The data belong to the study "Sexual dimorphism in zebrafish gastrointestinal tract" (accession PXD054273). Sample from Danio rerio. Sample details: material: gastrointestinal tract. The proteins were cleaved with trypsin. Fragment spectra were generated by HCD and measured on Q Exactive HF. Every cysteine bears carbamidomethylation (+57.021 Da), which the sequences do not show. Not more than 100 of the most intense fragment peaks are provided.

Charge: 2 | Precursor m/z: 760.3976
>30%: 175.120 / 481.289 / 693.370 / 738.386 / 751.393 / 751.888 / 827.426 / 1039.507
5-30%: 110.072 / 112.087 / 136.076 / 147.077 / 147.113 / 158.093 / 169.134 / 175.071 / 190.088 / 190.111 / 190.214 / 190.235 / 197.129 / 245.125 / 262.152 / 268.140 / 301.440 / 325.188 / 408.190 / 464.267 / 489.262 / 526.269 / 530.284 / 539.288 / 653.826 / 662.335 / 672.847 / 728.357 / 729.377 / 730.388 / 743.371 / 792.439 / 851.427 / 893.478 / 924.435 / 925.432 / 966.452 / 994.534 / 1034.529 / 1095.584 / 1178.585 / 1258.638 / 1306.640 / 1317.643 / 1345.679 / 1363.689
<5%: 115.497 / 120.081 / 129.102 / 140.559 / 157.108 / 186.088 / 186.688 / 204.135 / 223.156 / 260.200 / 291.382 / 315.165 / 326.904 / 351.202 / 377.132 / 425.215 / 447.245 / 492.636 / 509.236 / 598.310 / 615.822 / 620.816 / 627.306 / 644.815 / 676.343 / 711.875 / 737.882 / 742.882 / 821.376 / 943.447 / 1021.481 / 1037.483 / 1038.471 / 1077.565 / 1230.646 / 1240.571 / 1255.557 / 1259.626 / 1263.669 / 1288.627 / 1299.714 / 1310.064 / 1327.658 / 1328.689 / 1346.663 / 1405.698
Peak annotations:
175.120  y1+ +R
262.152  y2+ +S
425.215  y3+ +Y
526.269  y4+ +T
627.306  y5+ +T
728.357  y6+ +T
827.426  y7+ +V
1039.507  y9+ +PD
598.310  y10++ +R
662.335  y11++ +Q
711.875  y12++ +V
197.129  b2+ +PV
325.188  b3+ +Q
481.289  b4+ +R
693.370  b6+ +PD
792.439  b7+ +V
893.478  b8+ +T
447.245  b8++
994.534  b9+ +T
1095.584  b10+ +T
1258.638  b11+ +Y
1345.679  b12+ +S
157.108  y1-H2O+
158.093  y1-NH3+
245.125  y2-NH3+
408.190  y3-NH3+
509.236  y4-NH3+
924.435  y8-H2O+
925.432  y8-NH3+
1178.585  y10-NH3+
1306.640  y11-NH3+
653.826  y11-NH3++
1405.698  y12-NH3+
464.267  b4-NH3+
676.343  b6-NH3+
489.262  b9-NH3++
1077.565  b10-H2O+
539.288  b10-H2O++
620.816  b11-H2O++
1327.658  b12-H2O+
169.134  a2+
1230.646  a11+
751.393  p-H2O++
751.888  p-NH3++
112.087  R-NH3 immonium
136.076  Y immonium
Putative peptide: PVQRPDVTTTYSR
Probability correct: 99%
Close rivals: none found
Modifications: none
Formula: C65H106N20O22
Theoretical neutral mass: 1518.7791 Da
Species: Danio rerio
Residues whose order the peaks leave open: P5-D6